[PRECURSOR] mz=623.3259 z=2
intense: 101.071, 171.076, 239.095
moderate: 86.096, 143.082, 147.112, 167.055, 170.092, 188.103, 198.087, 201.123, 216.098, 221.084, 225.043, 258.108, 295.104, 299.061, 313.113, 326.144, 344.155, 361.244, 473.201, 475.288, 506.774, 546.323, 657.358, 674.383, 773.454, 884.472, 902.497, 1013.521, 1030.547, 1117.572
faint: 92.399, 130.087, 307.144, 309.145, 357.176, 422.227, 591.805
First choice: (+57.02)-ASQEVQANTLK
Assignment confidence: highly likely
Modified residues: carbamidomethylation on the N-terminus
Elemental formula: C51H88N16O20
Theoretical neutral mass: 1244.6361 Da
Matched intensity: 69%
Cleavages seen: 9 of 10
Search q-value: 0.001
Precursor neutral mass: 1244.637 Da
Assignments: y1 = 147.112 | y3 = 361.244 | y4 = 475.288 | y5 = 546.323 | y6 = 674.383 | y7 = 773.454 | y8 = 902.497 | y9 = 1030.547 | y10 = 1117.572 | b2 = 216.098 | b3 = 344.155 | b4 = 473.201 | y1-NH3 = 130.087 | y6-NH3 = 657.358 | y8-H2O = 884.472 | y9-NH3 = 1013.521 | y9-H2O^2 = 506.774 | b2-H2O = 198.087 | b3-H2O = 326.144 | a1 = 101.071 | a2 = 188.103 | int QE = 258.108 | int QEV = 357.176 | Imm-L/I = 86.096

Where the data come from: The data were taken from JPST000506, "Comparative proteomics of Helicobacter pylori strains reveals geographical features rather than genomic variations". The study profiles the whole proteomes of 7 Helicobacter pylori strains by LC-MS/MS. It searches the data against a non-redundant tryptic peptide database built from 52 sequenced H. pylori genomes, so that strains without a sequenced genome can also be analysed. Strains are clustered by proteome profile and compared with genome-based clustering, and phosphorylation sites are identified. Protease used: trypsin.